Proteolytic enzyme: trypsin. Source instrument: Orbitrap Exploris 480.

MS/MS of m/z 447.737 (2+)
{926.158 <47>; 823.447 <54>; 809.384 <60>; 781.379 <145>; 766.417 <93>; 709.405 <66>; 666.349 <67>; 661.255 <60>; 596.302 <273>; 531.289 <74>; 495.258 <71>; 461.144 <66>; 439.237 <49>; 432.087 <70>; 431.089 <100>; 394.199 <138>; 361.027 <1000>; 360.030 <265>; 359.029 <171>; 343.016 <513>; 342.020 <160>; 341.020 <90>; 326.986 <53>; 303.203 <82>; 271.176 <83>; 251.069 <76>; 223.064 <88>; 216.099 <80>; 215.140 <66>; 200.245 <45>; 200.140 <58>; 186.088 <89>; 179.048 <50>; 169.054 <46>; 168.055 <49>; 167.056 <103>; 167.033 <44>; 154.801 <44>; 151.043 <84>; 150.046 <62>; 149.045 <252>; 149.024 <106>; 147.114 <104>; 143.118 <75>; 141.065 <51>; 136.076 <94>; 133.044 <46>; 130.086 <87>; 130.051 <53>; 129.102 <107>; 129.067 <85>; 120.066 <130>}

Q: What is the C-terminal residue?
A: Residue: lysine (K).

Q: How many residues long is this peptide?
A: Number of residues: 9.

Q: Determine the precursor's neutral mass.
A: The expression (m/z − 1.00728) × 2 evaluates to 893.459 Da.

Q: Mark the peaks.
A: y1+ at 147.114 | y4+ at 495.258 | y5+ at 596.302 | y7+ at 766.417 | b2+ at 129.067 | b3+ at 186.088 | y1-H2O+ at 129.102 | y1-NH3+ at 130.086 | y2-H2O+ at 200.140 | Imm-Y at 136.076

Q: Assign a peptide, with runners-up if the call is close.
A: AGGLTYNAK
Probability correct: 0.99